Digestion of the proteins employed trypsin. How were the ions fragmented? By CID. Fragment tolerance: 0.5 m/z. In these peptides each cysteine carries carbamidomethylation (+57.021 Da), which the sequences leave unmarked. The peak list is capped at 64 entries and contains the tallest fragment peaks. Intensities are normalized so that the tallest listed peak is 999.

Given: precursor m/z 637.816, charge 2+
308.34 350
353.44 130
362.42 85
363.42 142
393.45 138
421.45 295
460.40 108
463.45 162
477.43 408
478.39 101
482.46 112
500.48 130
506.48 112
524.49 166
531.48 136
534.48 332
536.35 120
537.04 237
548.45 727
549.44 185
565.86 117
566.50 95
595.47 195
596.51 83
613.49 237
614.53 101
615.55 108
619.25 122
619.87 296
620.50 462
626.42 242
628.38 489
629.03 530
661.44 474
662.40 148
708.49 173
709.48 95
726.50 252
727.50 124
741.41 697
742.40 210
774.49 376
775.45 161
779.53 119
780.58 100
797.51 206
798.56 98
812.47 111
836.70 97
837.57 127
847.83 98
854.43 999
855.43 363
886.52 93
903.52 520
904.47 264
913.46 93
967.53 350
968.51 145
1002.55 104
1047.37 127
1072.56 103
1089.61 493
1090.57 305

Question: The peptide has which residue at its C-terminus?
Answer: K, lysine.

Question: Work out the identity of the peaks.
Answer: 308.34 b3; 362.42 y3; 421.45 b4; 463.45 y4; 534.48 b5; 565.86 y9++; 626.42 y5; 629.03 precursor-H2O++; 741.41 y6; 742.40 y6 iso1; 812.47 b7; 854.43 y7; 855.43 y7 iso1; 913.46 b8; 967.53 y8; 968.51 y8 iso1

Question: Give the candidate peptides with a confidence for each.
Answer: SGYILDYTTNK, confident

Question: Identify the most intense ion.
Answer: The ion observed at m/z 854.43 is y7. It represents the last 7 residues (LDYTTNK), charge 1+.

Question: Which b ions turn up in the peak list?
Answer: b3, b4, b5, b7 and b8.

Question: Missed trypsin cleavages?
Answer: There are none.